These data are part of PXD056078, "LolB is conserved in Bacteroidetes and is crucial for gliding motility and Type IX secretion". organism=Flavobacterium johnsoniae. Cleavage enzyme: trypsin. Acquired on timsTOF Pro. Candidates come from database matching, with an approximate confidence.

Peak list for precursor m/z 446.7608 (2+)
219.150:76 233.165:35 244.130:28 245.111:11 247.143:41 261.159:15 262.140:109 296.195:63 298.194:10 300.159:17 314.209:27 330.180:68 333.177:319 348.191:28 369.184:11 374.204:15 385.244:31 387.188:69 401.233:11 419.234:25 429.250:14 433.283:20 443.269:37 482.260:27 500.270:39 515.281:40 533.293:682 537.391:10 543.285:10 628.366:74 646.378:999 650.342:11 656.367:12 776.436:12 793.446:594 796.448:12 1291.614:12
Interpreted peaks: 262.14 -> y2 +DK | 333.18 -> y3 +A | 533.29 -> y5 +SI | 646.38 -> y6 +I | 793.45 -> y7 +F | 247.14 -> b2 +VF | 244.13 -> y2-18 | 245.11 -> y2-17 | 515.28 -> y5-18 | 628.37 -> y6-18 | 429.25 -> b4-18 | 219.15 -> a2 | 233.17 -> internal FI-28 | 261.16 -> internal FI | 296.20 -> internal ISI-18 | 314.21 -> internal ISI | 330.18 -> internal FIS-18 | 348.19 -> internal FIS | 385.24 -> internal ISIA | 387.19 -> internal SIAD
Candidate sequences:
1. VFISIADK (99%)
PTMs: none; Formula: C42H69N9O12; Precursor error: +0.5 ppm; Matched intensity: 92%; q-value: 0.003; Order not shown by the fragments: S4-I5, D7-K8